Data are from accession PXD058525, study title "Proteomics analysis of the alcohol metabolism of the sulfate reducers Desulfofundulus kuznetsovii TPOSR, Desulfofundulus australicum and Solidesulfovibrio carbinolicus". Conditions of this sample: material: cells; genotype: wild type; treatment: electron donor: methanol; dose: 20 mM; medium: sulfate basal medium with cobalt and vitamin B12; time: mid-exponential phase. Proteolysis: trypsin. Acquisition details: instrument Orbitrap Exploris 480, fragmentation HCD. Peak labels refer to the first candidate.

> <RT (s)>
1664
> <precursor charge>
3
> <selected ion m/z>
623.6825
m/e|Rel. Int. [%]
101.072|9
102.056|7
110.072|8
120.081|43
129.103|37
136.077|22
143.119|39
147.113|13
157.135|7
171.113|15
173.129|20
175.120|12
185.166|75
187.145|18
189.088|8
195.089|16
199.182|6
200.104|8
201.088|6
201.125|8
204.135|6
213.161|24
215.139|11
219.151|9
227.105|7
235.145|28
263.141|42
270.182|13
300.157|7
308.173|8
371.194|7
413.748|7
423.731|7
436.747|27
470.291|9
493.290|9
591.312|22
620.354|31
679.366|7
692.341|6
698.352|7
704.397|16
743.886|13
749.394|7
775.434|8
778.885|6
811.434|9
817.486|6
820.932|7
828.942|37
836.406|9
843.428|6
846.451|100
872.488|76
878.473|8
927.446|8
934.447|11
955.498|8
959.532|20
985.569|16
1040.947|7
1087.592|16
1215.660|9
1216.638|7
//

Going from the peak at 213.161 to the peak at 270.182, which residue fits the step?
It works out to 57.021, which fits glycine (G) (residue mass 57.021).

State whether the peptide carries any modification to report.
No reportable modification.

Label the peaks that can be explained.
101.072 = imm(Q); 102.056 = imm(E); 129.103 = y(1)-H2O; 136.077 = imm(Y); 147.113 = y(1); 185.166 = a(2); 204.135 = y(2); 213.161 = b(2); 270.182 = b(3); 300.157 = int. GLE; 371.194 = int. GLEA; 423.731 = y(7)++; 620.354 = y(5); 679.366 = y(12)++; 743.886 = y(13)++; 749.394 = y(6); 828.942 = y(15)++; 846.451 = y(7); 878.473 = y(16)++; 959.532 = y(8); 1087.592 = y(9); 1215.660 = y(10)

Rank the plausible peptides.
1) LVGLEAAQQLPEPYRGK 0.99

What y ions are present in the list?
y1, y2, y5, y6, y7, y8, y9, y10, y12, y13, y15 and y16.

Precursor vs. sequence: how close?
Referenced to the computed m/z of 623.6791, the error is +5.4 ppm.